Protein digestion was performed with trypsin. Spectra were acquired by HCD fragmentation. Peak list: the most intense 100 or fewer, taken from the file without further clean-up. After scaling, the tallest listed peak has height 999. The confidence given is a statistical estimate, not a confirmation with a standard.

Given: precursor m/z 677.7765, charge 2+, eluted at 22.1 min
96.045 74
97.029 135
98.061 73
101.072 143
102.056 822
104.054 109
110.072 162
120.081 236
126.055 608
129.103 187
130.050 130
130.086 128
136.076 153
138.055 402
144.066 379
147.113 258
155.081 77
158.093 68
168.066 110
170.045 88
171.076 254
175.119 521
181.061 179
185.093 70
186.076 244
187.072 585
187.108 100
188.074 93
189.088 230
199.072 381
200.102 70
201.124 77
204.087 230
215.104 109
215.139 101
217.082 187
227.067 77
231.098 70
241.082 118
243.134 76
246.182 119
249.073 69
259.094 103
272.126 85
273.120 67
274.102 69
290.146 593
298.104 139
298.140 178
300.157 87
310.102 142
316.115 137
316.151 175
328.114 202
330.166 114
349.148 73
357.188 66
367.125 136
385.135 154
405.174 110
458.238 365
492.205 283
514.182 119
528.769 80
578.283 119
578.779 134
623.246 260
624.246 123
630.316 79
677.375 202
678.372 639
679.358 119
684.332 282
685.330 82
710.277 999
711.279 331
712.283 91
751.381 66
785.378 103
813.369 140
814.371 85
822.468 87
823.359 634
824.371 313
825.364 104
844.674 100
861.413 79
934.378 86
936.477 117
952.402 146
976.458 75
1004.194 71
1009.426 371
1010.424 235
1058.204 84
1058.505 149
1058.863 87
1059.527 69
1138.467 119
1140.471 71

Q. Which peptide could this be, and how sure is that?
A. {"ESEGELSMSDDR": "99%"}

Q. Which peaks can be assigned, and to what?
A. a(1) at 102.056; immonium M at 104.054; y(1)-NH3 at 158.093; y(1) at 175.119; a(2) at 189.088; b(2)-H2O at 199.072; b(2) at 217.082; y(2)-NH3 at 273.120; internal SEG at 274.102; y(2) at 290.146; internal EGE-H2O at 298.104; internal GEL at 300.157; internal EGE at 316.115; b(3)-H2O at 328.114; internal ELS at 330.166; b(4)-H2O at 385.135; y(3) at 405.174; y(4) at 492.205; b(5)-H2O at 514.182; y(5) at 623.246; y(5) 13C at 624.246; y(6) at 710.277; y(6) 13C at 711.279; y(6) 13C2 at 712.283; y(7) at 823.359; y(8) at 952.402; y(9) at 1009.426; y(9) 13C at 1010.424; y(10) at 1138.467

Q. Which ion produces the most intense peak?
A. Ion y(6) is the peak at m/z 710.277: the last 6 residues (SMSDDR), charge 1+.

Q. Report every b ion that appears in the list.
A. b2.

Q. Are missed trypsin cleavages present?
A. None present.